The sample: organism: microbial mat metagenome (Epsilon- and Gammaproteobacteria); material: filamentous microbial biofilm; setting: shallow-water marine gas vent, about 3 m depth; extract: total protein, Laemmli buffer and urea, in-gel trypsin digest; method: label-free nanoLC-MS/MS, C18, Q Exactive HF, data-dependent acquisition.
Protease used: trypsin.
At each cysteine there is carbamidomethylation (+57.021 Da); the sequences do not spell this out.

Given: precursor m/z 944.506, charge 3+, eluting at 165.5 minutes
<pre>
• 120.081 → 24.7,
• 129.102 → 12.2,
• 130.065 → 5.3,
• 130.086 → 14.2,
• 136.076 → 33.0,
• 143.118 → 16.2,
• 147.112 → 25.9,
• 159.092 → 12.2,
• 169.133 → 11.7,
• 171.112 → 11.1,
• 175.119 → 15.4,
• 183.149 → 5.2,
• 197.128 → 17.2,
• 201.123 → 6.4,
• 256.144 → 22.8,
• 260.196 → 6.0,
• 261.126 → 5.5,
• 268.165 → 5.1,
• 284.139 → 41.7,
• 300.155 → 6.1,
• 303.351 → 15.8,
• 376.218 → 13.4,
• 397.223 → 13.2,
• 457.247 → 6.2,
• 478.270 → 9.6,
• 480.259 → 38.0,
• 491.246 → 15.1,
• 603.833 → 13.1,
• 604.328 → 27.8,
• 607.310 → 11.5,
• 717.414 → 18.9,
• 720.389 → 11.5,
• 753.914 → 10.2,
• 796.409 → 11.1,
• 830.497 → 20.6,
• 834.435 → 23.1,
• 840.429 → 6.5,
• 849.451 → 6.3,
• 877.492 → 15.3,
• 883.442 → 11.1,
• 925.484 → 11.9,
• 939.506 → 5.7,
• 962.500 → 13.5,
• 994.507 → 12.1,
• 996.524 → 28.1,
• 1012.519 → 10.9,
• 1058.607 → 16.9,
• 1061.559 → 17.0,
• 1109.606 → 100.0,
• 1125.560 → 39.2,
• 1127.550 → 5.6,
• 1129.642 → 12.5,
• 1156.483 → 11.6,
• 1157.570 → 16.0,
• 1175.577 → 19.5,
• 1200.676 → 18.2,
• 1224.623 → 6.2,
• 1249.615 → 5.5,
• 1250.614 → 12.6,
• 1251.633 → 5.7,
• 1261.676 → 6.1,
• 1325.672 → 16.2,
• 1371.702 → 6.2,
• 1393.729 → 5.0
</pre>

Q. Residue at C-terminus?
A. Residue: lysine (K).

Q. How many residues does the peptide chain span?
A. The peptide has 26 residues.

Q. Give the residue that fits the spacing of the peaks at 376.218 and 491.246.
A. A gap of 115.028 fits aspartate (D), residue mass 115.027.

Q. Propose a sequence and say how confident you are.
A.
1. GITANHALFSYPVLM[Oxidation]AADILLLDTQK, probability 0.99

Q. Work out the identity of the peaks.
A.
147.112	y1
376.218	y3
491.246	y4
604.328	y5
717.414	y6
830.497	y7
1058.607	y9
1129.642	y10
1200.676	y11
171.112	b2
925.484	b9
1012.519	b10
1175.577	b11
1371.702	b13
129.102	y1-H2O
130.086	y1-NH3
994.507	b10-H2O
1157.570	b11-H2O
143.118	a2
300.155	int(ADI)
457.247	int(PVLM[Oxidation])
120.081	immonium F
136.076	immonium Y

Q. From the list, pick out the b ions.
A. b2, b9, b10, b11 and b13.

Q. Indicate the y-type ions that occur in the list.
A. y1, y3, y4, y5, y6, y7, y9, y10 and y11.

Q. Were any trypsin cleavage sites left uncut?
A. Missed cleavages: none.